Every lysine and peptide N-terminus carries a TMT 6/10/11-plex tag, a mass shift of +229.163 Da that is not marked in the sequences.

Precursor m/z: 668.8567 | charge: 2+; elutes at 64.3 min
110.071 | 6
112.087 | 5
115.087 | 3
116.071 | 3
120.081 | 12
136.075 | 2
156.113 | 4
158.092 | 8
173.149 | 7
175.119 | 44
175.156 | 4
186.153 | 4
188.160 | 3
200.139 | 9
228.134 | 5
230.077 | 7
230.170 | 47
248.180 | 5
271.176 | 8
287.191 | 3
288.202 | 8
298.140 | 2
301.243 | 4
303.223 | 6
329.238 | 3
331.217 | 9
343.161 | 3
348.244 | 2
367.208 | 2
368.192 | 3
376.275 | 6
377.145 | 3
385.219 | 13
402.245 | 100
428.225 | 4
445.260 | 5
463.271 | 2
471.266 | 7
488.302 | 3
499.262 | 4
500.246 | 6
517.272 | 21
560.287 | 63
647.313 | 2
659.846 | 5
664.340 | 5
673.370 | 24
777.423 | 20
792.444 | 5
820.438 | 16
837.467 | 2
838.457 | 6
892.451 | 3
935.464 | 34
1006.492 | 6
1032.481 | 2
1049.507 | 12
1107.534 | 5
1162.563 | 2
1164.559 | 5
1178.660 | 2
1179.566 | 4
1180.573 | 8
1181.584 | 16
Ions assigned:
ion	m/z
y3	402.245
b3	560.287
tag ion	230.170
y1	175.119
b6	935.464
b4	673.370
y4	517.272
y6	777.423
b5	820.438
y3-NH3	385.219
b7	1049.507
F immonium	120.081
internal-NI-CO	200.139
b1	331.217
y2-NH3	271.176
y2	288.202
y1-NH3	158.092
internal-ND	230.077
y4-NH3	500.246
a1	303.223
y8	1006.492
y5	664.340
b2	445.260
internal-NI	228.134
a5	792.444
R-NH3 immonium	112.087
precursor-H2O 2+	659.846
y4-H2O	499.262
internal-NDI	343.161
internal-FN[Deamidated]N	377.145
y7	892.451
y5-NH3	647.313
b7-NH3	1032.481
Rank 1: TNDIFN[Deamidated]NIR (0.99)
Mods: deamidation on N6; Calculated mass: 1335.6986 Da; Precursor error: +0.2 ppm; Cleavages seen: 8 of 8; Protein: Uncharacterized protein (PF3D7_1014900, Q8IJP6); Location: 1833-1841; Observed mass: 1335.699 Da; Stretches of unproven order: none

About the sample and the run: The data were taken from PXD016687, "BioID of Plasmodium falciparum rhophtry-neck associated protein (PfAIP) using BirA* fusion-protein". Organism(s): Plasmodium falciparum. Recorded for this sample: material: schizont-infected erythrocytes; genotype: PfAIP-2xFKBP-GFP with mCherry-FRB-BirA* ligase; extract: streptavidin enrichment of biotinylated proteins; method: TMT labelling, nanoLC-MS/MS Q Exactive Plus, positive DDA; mixed samples: rapalog-treated and untreated. Cleaved with trypsin.